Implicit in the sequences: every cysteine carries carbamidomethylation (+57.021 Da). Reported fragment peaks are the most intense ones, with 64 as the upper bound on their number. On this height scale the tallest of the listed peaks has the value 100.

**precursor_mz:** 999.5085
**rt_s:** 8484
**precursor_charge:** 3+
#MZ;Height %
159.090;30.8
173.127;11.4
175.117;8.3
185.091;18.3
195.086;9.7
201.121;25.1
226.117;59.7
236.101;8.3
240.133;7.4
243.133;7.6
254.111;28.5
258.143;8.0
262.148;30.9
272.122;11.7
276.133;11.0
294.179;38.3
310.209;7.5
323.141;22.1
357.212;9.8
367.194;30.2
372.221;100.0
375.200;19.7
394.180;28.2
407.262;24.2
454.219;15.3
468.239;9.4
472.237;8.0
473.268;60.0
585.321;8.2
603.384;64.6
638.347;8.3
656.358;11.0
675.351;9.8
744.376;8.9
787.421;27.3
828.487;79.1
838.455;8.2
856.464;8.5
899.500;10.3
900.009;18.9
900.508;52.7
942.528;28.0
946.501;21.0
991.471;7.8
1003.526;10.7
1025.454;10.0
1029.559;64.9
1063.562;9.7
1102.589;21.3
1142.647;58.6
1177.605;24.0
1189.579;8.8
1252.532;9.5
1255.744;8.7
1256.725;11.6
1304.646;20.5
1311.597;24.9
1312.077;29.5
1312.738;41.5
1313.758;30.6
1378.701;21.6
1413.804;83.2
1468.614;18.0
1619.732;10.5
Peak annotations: 372.221 -> y3 +PQK | 473.268 -> y4 +T | 787.421 -> y7 +SNI | 900.508 -> y8 +L | 1063.562 -> y9 +Y | 1177.605 -> y10 +N | 195.086 -> b2 +GH | 323.141 -> b3 +Q | 394.180 -> b4 +A | 675.351 -> b7 +PLA | 946.501 -> b10 +SLA | 1003.526 -> b11 +G | 1102.589 -> b12 +V | 1304.646 -> b14 +SD | 258.143 -> y2-NH3 | 744.376 -> b8-H2O | 159.090 -> immonium W
Suggested sequence: GHQAPLASLAGVSDWESLNYLSNITPQK
How sure: 0.99
Other possibilities: none close
Modifications: none
Chemical formula: C133H206N36O43
Mass error: -0.1 ppm
Intensity explained: 30%
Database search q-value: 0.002

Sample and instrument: The protease here was trypsin. Run on Q Exactive.